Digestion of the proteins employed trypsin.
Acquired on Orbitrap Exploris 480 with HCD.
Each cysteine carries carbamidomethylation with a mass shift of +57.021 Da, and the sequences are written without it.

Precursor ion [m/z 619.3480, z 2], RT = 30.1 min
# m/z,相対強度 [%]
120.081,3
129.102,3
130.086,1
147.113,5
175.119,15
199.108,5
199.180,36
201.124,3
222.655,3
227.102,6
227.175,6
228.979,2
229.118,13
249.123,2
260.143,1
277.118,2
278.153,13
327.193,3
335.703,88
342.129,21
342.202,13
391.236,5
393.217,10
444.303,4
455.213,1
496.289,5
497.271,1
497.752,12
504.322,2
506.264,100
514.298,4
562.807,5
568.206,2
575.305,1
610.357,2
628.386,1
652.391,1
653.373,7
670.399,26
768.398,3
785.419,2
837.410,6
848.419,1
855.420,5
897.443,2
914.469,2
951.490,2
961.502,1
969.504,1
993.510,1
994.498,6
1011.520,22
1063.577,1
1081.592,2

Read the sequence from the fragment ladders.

Neutral precursor mass: 1236.681 Da, from m/z 619.3480 at charge 2+.

The y-ion series, read from the C-terminus, with a start of 19.018 (water plus a proton):
y1 175.119: +156.101 = R
y3 444.303: +269.184 = a gap that could be L/I + R
y5 670.399: +226.096 = a gap that could be E + P
y6 785.419: +115.020 = D
y7 914.469: +129.050 = E
y8 1011.520: +97.051 = P
MH+ - last y ion: 226.17 = a gap consistent with L/I + L/I

b series, read from the N-terminus, starting from a proton (1.007):
b2 227.175: +226.168 = a gap consistent with L/I + L/I
b? 1063.577: +836.402 = unidentified residues
What remains between the final b ion and the whole peptide (MH+, less water)? 156.10 = R

Putting the steps together: <gap 226.168>PED<gap 226.096><gap 269.184>R. This is not a full sequence.

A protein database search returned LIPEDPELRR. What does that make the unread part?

226.168: LI, 226.168 by calculation
226.096: PE, 226.095 by calculation
269.184: LR, 269.185 by calculation
Calculated mass 1236.683 Da; observed 1236.681 Da.

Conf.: almost certain, 99%
Fragment ions:
175.119 y1
199.108 internal PE-CO
199.180 a2
227.102 internal PE
227.175 b2
327.193 y5-NH3++
335.703 y5++
342.129 internal PED
393.217 y6++
444.303 y3
455.213 internal IPED
496.289 internal PELR
497.752 y8-NH3++
506.264 y8++
562.807 y9++
652.391 y5-H2O
653.373 y5-NH3
670.399 y5
768.398 y6-NH3
785.419 y6
897.443 y7-NH3
914.469 y7
993.510 y8-H2O
994.498 y8-NH3
1011.520 y8
1063.577 b9